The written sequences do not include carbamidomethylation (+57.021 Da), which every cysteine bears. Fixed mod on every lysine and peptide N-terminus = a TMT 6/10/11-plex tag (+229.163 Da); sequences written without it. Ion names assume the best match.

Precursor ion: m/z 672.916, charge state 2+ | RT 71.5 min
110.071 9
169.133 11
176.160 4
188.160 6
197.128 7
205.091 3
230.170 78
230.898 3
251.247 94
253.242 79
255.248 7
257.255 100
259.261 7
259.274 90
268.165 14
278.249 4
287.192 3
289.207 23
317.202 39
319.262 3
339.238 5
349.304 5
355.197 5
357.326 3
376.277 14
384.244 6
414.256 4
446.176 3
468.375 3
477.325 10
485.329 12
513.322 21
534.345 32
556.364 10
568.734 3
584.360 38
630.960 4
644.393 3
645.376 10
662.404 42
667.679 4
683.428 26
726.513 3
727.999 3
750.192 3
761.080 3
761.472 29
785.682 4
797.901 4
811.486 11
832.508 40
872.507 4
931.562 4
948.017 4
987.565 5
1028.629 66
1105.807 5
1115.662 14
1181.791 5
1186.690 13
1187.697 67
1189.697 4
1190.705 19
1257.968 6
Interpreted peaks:
ion	m/z
tag ion	230.17
internal-PVA	268.17
a1	289.21
b1	317.20
y1	376.28
b2	414.26
y2	477.33
a3	485.33
b3	513.32
y3	534.35
a4	556.36
b4	584.36
y4-H2O	644.39
y4-NH3	645.38
y4	662.40
b5	683.43
y5	761.47
b6	811.49
y6	832.51
y8	1028.63
Best candidate: SPVAVQGTK
Est. probability: 99%
Chemical formula: C54[13C]8H107N13[15N]2O17; Share of listed intensity explained: 45%; From protein: Delta(3,5)-Delta(2,4)-dienoyl-CoA isomerase, mitochondrial (MGAL_10B055141, A0A8B6EPU1); Position in protein: 249-257; Residues whose order the peaks leave open: none

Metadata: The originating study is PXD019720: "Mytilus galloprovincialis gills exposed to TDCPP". Sample source (organism): Mytilus galloprovincialis. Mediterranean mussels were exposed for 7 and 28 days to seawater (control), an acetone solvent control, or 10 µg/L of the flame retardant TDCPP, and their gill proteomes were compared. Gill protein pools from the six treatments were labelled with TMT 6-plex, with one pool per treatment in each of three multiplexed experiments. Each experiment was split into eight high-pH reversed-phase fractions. Recorded for this sample: run type: fraction series; material: gills; mixed conditions: control, solvent control (acetone) and TDCPP 10 µg/L at 7 and 28 days; extract: high pH reversed-phase peptide fraction; fraction: fraction 6. Protease used: trypsin. Data were collected on LTQ Orbitrap Elite.